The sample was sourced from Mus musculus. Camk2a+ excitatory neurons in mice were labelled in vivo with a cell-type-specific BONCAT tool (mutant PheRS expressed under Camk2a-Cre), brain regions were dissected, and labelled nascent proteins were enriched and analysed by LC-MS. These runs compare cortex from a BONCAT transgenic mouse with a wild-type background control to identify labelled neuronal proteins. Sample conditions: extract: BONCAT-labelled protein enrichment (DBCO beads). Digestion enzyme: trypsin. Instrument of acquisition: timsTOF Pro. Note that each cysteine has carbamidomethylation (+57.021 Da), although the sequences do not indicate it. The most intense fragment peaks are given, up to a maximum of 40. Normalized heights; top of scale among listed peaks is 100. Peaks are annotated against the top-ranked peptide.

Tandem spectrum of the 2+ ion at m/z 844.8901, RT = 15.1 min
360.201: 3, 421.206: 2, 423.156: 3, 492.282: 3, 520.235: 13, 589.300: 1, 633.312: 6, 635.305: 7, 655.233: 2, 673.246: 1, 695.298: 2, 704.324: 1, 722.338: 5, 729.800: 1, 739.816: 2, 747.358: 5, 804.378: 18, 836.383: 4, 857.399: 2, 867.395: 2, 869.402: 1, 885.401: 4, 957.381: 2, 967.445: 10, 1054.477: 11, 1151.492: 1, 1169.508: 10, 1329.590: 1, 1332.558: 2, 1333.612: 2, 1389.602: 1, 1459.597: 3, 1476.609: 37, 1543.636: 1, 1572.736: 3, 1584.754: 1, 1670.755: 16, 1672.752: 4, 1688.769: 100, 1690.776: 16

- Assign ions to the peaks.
  360.20 = y3 +GQR, 520.24 = y4 +C, 633.31 = y5 +I, 747.36 = y6 +N, 804.38 = y7 +G, 967.45 = y8 +Y, 1054.48 = y9 +S, 1169.51 = y10 +D, 1332.56 = y11 +Y, 1389.60 = y12 +G, 695.30 = y12 2+, 1476.61 = y13 +S, 635.31 = b6, 722.34 = b7 +S, 885.40 = b8 +Y, 1329.59 = b12, 1151.49 = y10-H2O, 1459.60 = y13-NH3, 729.80 = y13-H2O 2+, 704.32 = b7-H2O, 867.40 = b8-H2O, 836.38 = parent-NH3 2+, 1688.77 = parent

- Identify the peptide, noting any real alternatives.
  LVSGYDSYGNICGQR (prob. 0.99)

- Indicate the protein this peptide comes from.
  Choline transporter-like protein 1 (Slc44a1, Q6X893), residues 57 to 71.

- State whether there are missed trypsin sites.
  It has none.

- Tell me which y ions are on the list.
  y3, y4, y5, y6, y7, y8, y9, y10, y11, y12 and y13.

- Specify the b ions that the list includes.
  b6, b7, b8 and b12.